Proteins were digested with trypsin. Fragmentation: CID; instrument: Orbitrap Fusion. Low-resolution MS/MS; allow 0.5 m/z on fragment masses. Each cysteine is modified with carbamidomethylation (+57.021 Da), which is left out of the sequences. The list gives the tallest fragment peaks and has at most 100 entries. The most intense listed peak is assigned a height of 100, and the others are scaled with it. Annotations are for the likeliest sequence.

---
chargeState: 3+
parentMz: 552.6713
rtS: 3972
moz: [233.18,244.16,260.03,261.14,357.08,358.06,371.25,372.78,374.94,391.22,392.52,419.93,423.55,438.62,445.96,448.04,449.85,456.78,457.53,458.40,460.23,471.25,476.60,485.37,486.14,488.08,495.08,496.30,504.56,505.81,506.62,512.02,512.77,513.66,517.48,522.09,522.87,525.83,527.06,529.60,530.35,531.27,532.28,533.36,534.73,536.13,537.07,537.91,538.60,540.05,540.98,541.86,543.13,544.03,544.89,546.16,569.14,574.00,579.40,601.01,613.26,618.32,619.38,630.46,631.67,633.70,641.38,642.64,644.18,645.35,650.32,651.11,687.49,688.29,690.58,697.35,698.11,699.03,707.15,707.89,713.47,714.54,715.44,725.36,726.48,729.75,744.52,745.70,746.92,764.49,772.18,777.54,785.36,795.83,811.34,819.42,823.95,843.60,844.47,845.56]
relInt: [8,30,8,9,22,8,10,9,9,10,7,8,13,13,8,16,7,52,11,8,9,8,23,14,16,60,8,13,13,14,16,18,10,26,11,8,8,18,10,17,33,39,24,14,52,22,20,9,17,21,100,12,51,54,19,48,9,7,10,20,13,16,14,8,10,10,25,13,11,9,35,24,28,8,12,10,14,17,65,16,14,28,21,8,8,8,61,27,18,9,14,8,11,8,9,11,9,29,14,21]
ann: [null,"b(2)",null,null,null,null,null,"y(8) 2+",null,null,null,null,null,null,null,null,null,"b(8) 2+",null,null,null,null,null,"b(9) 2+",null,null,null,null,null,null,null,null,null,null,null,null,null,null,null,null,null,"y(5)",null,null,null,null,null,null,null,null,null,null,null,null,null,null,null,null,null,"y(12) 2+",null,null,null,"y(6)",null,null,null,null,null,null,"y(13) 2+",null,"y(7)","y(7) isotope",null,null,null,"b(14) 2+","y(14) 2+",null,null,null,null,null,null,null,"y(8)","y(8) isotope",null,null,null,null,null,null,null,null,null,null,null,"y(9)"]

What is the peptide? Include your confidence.
DQIVKNLTGGVASLIK (confidence 0.99)

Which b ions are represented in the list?
b2, b8, b9 and b14.

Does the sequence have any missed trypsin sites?
Missed cleavage count: 1; located after K5.

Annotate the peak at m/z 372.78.
The annotation at m/z 372.78 is y(8) 2+, which stands for the last 8 residues (GGVASLIK), charge 2+.